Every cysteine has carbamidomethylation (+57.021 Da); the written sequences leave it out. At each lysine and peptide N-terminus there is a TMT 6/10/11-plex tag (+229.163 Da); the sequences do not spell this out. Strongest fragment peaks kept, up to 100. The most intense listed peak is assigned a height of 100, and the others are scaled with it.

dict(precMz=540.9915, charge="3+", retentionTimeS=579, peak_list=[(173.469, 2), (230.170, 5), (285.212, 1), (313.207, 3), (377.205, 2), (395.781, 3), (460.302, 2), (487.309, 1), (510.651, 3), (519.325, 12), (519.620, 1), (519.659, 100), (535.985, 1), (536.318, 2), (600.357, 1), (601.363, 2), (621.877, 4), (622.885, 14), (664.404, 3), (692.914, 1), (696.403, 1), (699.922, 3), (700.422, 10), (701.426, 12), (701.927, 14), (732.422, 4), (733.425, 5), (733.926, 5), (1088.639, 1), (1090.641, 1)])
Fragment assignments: y3²⁺ +GKK 395.78, y4²⁺ +E 460.30, y7²⁺ +PVE 622.89, b1 +M(+15.99) 377.21, prec-CH4SO³⁺ 519.66, whole tag 230.17
Proposed sequence: M(+15.99)PVEEGKK
Probability correct: 90%
Elemental formula: C63[13C]12H128N13[15N]3O20S
Calculated mass: 1619.9525 Da
Matched intensity: 57%
Bonds covered: 3 of 7
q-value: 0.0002
From protein: Valine--tRNA ligase, mitochondrial (CTHT_0011860, G0S102)
Location: 116-123
Precursor neutral mass: 1619.953 Da
Residues whose order the peaks leave open: P2-E4, G6-K8

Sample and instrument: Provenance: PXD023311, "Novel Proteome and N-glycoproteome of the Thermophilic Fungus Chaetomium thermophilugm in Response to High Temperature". The sample was prepared from Thermochaetoides thermophila. Sample conditions: strain: CGMCC 3.17990; material: mycelium; medium: CCM medium; time: 3 days growth; temperature: 30, 50 and 55 °C mixed in one TMT set; fraction: 15. Cleaved with trypsin. Mass spectrometer: Q Exactive Plus. Fragmentation method: HCD.